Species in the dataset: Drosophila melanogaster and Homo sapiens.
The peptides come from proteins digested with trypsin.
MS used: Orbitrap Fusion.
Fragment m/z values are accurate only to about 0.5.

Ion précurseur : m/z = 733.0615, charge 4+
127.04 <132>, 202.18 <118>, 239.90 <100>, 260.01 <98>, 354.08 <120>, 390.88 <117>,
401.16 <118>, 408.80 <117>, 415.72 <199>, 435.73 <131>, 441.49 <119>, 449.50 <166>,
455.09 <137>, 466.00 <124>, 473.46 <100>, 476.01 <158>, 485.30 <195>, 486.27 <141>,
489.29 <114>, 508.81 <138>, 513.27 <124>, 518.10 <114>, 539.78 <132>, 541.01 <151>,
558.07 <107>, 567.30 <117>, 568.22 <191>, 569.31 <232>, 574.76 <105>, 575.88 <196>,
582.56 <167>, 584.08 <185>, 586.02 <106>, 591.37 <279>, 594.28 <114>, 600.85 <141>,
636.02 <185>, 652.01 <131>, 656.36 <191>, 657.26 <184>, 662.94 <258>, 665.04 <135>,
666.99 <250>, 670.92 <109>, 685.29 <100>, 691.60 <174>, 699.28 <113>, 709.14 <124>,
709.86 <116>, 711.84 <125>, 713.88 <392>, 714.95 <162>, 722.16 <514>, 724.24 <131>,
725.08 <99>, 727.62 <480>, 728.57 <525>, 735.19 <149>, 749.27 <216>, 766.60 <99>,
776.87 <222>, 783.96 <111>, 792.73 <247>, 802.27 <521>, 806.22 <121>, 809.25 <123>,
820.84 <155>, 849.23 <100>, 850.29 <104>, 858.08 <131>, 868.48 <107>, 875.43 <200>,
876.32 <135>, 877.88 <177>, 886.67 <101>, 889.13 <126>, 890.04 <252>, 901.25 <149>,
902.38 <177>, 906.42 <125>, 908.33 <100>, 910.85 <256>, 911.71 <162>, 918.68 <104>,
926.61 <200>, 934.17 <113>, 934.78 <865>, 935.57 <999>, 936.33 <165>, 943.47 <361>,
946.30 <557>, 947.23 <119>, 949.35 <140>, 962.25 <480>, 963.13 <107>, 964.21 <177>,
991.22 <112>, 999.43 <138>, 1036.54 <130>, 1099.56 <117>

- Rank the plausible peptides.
  YHDM[+15.9949]GGGGGGGVGGGGGSNAYSMQPHHQQR (prob. 0.99)

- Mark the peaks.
  y4 568.22
y22+++ 713.88
prec-H2O++++ 728.57
y6 802.27
y15++ 849.23
y16++ 877.88
y17++ 906.42
y18++ or b22++ 934.78
b11 962.25
b11 13C 963.13

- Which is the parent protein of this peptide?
  Transcription elongation factor SPT6 (Spt6, Q9W420, Drosophila melanogaster), residues 1686 to 1715; it is shared, with other genes numbering 1.